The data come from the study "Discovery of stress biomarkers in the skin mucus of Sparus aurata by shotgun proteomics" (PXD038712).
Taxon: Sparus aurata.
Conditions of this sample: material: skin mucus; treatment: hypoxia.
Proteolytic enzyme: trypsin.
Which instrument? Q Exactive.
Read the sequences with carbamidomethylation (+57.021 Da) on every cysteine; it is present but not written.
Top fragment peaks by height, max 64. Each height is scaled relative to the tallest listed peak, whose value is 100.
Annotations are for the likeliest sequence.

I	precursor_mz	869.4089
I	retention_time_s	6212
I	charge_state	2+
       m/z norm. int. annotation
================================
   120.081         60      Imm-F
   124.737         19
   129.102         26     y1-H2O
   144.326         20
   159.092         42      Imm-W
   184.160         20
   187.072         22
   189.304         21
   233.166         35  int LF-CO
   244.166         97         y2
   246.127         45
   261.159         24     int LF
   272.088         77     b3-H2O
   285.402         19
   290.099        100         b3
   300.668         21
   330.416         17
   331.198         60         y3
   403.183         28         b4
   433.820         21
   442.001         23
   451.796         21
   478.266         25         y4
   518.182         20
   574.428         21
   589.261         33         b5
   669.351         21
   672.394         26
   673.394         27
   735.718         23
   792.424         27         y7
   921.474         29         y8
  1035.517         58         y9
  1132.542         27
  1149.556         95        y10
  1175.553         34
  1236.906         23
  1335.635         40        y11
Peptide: SSDLWNNENSLFSPK (confidence 0.99)
Mods: none
Chemical formula: C76H112N20O27
Mass error: +1.5 ppm
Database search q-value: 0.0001
Protein match: Thymopoietin a (tmpoa, A0A671V601)
Taxon: Sparus aurata
Residues the ladder does not order: S1-D3, N9-L11, P14-K15